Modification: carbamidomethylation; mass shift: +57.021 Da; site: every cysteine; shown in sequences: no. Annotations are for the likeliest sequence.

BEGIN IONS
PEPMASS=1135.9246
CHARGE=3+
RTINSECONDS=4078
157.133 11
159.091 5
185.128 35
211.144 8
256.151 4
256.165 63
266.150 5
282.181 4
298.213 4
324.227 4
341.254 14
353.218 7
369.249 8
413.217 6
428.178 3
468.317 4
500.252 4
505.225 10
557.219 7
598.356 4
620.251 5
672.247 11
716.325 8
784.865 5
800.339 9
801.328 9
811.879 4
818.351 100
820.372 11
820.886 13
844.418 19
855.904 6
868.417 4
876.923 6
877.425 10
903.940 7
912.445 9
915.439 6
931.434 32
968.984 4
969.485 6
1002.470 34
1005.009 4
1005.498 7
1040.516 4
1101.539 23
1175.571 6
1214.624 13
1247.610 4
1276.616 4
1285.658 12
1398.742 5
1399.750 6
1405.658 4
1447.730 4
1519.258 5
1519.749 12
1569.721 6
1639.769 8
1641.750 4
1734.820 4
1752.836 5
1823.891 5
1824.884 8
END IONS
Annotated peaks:
y4	505.225
y5	620.251
y7	818.351
y8	931.434
y9	1002.470
y10	1101.539
y11	1214.624
y12	1285.658
y13	1398.742
y28^2+	1519.258
b2	185.128
b3	256.165
b4	369.249
b18^2+	968.984
y7-H2O	800.339
y7-NH3	801.328
y19-NH3^2+	1040.516
a2	157.133
a4	341.254
internal LP	211.144
internal PPA	266.150
internal ALP	282.181
internal LAL	298.213
internal AALP	353.218
internal PPAF	413.217
internal PTDN	428.178
internal PPAFS	500.252
internal PTDNE	557.219
internal PTDNED	672.247
b18^2+ 13C	969.485
y13 13C	1399.750
y28^2+ 13C	1519.749
Leading candidate: LAALPPAFSSEKPYATEYALALVALPTDNEDK (confidence 0.90)
Elemental formula: C156H241N35O50
Precursor error: +3.8 ppm
Explained intensity: 71%
Backbone bonds with an ion: 13 of 31
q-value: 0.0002
Taxon: Drosophila melanogaster
Measured neutral mass: 3404.752 Da

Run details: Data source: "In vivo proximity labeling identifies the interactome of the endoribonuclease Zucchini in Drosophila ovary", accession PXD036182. In terms of species, the sample is from Drosophila melanogaster. Conditions of this sample: material: ovary; genotype: transgenic Zucchini-TurboID; treatment: bait: Zucchini-TurboID; extract: streptavidin-enriched biotinylated peptides. Digestion: trypsin. Data were collected with HCD fragmentation on Orbitrap Eclipse.